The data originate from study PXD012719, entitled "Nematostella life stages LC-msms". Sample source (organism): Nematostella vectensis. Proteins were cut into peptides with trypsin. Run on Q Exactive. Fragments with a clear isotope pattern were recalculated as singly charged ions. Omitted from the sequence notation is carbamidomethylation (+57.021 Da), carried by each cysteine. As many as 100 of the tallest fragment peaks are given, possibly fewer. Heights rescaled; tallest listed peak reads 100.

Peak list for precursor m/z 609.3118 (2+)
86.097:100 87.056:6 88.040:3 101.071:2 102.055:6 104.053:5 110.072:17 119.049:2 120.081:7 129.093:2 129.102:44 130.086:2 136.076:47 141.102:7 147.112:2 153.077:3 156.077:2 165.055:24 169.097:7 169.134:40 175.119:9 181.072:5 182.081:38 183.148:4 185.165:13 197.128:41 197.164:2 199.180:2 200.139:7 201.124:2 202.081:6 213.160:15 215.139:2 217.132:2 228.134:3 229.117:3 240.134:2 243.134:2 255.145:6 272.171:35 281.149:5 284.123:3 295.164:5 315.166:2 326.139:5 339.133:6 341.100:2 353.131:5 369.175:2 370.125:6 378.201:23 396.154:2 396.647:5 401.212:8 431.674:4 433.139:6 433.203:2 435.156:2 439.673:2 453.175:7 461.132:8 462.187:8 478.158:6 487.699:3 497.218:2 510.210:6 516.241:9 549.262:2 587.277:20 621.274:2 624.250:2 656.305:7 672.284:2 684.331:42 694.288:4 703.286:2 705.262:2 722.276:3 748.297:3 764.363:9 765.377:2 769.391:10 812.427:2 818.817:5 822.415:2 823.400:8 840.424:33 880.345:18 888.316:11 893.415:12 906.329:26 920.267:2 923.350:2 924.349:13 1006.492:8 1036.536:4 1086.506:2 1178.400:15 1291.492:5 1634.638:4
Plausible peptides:
1. KYYSNLAPVY, firm
PTMs: none
Formula: C59H84N12O16
Monoisotopic mass: 1216.6128 Da
Precursor mass error: -3.1 ppm
Backbone bonds with an ion: 5 of 9
Protein's organism: Nematostella vectensis
Neutral mass: 1216.609 Da
Peptide ends: one end was not made by the enzyme
Residues the ladder does not order: K1-N5
Fragment annotation:
mz,ion
86.10,imm(L/I)
136.08,imm(Y)
182.08,y1
840.42,b7
378.20,y3
769.39,b6
823.40,b7-NH3
656.31,b5
87.06,imm(N)
281.15,y2
1036.54,b9
812.43,a7
822.42,b7-H2O
315.17,int(SNL)